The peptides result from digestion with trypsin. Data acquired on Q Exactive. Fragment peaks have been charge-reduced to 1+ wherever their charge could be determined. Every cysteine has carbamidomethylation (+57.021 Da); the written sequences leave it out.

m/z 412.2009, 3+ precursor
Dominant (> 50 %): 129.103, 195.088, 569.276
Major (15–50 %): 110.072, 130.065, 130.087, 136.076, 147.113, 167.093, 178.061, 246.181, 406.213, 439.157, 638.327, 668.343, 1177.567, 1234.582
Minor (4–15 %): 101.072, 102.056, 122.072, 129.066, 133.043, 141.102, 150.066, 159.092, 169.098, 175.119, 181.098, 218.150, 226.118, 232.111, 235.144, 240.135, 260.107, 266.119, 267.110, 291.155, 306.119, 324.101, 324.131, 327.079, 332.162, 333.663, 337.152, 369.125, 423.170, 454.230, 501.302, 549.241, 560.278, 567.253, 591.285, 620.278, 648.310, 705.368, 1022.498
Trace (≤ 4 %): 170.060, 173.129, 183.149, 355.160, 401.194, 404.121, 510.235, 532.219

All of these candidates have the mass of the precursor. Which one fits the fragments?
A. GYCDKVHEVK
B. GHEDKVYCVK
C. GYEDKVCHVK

Candidate B. The matched b and y ions number 3 for A, 11 for B and 3 for C.

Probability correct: 99%
Fragment annotation: 102.06: immonium E | 110.07: immonium H | 129.10: y1-H2O | 130.09: y1-NH3 | 133.04: immonium C(cam) | 136.08: immonium Y | 147.11: y1 | 167.09: a2 | 195.09: b2 | 232.11: CV-CO internal | 246.18: y2 | 260.11: CV internal | 267.11: HE internal | 306.12: b3-H2O | 324.10: YC internal | 324.13: b3 | 333.66: b6++ | 406.21: y3 | 423.17: VYC internal | 439.16: b4 | 549.24: b5-H2O | 567.25: b5 | 569.28: y4 | 648.31: b6-H2O | 668.34: y5 | 1022.50: y8-H2O | 1177.57: y9 | 1234.58: p